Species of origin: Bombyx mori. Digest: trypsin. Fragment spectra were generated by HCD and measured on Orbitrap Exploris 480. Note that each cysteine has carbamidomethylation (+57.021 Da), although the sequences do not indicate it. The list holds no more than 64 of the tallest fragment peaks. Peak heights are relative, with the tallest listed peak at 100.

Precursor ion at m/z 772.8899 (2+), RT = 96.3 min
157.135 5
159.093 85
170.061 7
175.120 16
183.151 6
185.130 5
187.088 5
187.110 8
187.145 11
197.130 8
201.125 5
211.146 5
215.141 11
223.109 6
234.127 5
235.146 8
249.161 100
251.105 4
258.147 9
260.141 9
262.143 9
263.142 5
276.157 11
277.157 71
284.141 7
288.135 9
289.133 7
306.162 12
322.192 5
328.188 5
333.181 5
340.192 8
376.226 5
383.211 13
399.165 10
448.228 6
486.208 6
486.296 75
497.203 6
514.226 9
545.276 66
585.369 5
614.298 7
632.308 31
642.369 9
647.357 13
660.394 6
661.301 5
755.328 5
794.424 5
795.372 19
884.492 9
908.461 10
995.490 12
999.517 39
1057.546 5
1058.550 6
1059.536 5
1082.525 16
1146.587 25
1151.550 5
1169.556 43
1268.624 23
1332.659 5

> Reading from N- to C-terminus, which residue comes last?
Lysine, i.e. K.

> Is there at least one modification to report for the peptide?
No, there is none to report.

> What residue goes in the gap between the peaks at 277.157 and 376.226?
Gap 99.069: valine (V), residue mass 99.068.

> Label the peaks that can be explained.
262.143 -> y2 +DK | 545.276 -> y4 +PW | 632.308 -> y5 +S | 795.372 -> y6 +Y | 908.461 -> y7 +L | 995.490 -> y8 +S | 1082.525 -> y9 +S | 1169.556 -> y10 +S | 1268.624 -> y11 +V | 277.157 -> b2 +LY | 376.226 -> b3 +V | 614.298 -> y5-H2O | 1151.550 -> y10-H2O | 249.161 -> a2 | 187.110 -> internal VS | 201.125 -> internal SL | 223.109 -> internal YS-CO | 235.146 -> internal YV-CO | 251.105 -> internal YS | 263.142 -> internal YV | 284.141 -> internal PW | 159.093 -> W immonium

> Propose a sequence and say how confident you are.
* LYVSSSLYSPWDK (secure)

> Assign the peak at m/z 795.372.
The ion observed at m/z 795.372 is y6. It represents the last 6 residues (YSPWDK), charge 1+.

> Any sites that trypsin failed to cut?
Missed cleavages: none.